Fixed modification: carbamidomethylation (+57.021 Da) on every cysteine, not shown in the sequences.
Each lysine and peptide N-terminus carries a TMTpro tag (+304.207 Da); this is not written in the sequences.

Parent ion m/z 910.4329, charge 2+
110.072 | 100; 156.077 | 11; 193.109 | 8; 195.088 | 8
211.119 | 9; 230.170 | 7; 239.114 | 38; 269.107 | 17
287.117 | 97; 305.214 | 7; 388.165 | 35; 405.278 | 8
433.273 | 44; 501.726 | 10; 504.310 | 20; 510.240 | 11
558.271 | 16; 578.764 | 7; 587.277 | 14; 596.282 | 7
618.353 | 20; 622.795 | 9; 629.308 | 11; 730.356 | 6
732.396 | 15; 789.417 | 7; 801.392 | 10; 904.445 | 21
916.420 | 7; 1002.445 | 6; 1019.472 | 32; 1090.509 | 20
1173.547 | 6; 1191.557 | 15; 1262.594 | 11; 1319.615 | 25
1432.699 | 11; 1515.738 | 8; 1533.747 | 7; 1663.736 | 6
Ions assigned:
287.117	y(2) +HM
388.165	y(3) +T
558.271	y(5) +GL
629.308	y(6) +A
730.356	y(7) +T
801.392	y(8) +A
916.420	y(9) +D
433.273	b(1) +Q
504.310	b(2) +A
618.353	b(3) +N
732.396	b(4) +N
789.417	b(5) +G
904.445	b(6) +D
1019.472	b(7) +D
1090.509	b(8) +A
1191.557	b(9) +T
1262.594	b(10) +A
1319.615	b(11) +G
1432.699	b(12) +L
1533.747	b(13) +T
269.107	y(2)-H2O
1002.445	b(7)-NH3
1173.547	b(9)-H2O
1515.738	b(13)-H2O
405.278	a(1)
211.119	int. TH-CO
239.114	int. TH
110.072	H immonium
305.214	tag ion
Ranking:
1. QANNGDDATAGLTHM (99%)
Elemental formula: C67[13C]7H119N21[15N]2O28S; Explained intensity: 86%; Species: Influenza A; Neutral mass: 1818.851 Da; Termini: one end was not made by the enzyme; Order not fixed by the main ion series: H14-M15

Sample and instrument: Host proteins cross-linked to influenza A haemagglutinin were knocked down by siRNA in A549 cells, and the effect on the host proteome and on haemagglutinin glycosylation after infection was measured. Full proteome and glycopeptide-enriched samples were TMT-labelled, pooled and pre-fractionated before LC-MS/MS; these runs are full-proteome fractions of one TMT set. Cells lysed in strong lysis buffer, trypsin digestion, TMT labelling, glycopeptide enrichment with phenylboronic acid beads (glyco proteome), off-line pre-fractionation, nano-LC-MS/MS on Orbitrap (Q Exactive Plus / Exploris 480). The sample: organism: Homo sapiens; influenza A virus; strain: A549; material: cells; fraction: F14. Proteins were cut into peptides with trypsin. Tandem mass spectra were obtained by HCD.